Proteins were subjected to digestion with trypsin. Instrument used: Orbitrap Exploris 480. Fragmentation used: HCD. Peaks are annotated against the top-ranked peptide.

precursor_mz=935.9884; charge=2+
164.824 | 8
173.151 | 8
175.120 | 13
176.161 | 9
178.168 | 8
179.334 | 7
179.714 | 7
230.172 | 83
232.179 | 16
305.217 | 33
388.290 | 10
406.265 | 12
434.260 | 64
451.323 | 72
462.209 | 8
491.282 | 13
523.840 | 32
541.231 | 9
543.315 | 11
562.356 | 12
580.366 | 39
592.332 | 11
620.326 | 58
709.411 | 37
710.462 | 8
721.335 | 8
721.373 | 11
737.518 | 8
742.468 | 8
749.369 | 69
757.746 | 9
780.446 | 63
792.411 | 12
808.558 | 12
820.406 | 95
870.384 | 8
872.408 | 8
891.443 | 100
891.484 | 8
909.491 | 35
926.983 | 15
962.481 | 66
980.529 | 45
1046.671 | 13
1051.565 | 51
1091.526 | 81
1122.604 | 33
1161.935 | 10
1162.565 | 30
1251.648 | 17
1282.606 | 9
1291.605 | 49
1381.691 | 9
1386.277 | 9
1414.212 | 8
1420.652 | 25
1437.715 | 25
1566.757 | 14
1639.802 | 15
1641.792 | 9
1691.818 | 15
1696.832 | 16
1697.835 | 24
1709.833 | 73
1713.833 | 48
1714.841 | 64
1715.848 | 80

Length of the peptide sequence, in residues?
12 residues long.

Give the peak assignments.
451.323 -> y1 +K[+304.2071], 580.366 -> y2 +E, 709.411 -> y3 +E, 780.446 -> y4 +A, 909.491 -> y5 +E, 980.529 -> y6 +A, 1051.565 -> y7 +A, 1122.604 -> y8 +A, 1251.648 -> y9 +E, 1437.715 -> y11 +GE, 434.260 -> b1 +[+304.2071]-E, 491.282 -> b2 +G, 620.326 -> b3 +E, 749.369 -> b4 +E, 820.406 -> b5 +A, 891.443 -> b6 +A, 962.481 -> b7 +A, 1091.526 -> b8 +E, 1162.565 -> b9 +A, 1291.605 -> b10 +E, 1420.652 -> b11 +E, 562.356 -> y2-18, 891.484 -> y5-18, 406.265 -> a1, 592.332 -> a3, 721.373 -> a4, 792.411 -> a5, 926.983 -> precursor-18^2, 305.217 -> cleaved tag

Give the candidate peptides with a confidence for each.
{"[+304.2071]-EGEEAAAEAEEK[+304.2071]": "99%"}

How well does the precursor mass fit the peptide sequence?
The theoretical value, m/z 935.9799, yields a relative error of +9.1 ppm.

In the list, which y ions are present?
y1, y2, y3, y4, y5, y6, y7, y8, y9 and y11.

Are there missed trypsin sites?
None.

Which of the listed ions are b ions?
b1, b2, b3, b4, b5, b6, b7, b8, b9, b10 and b11.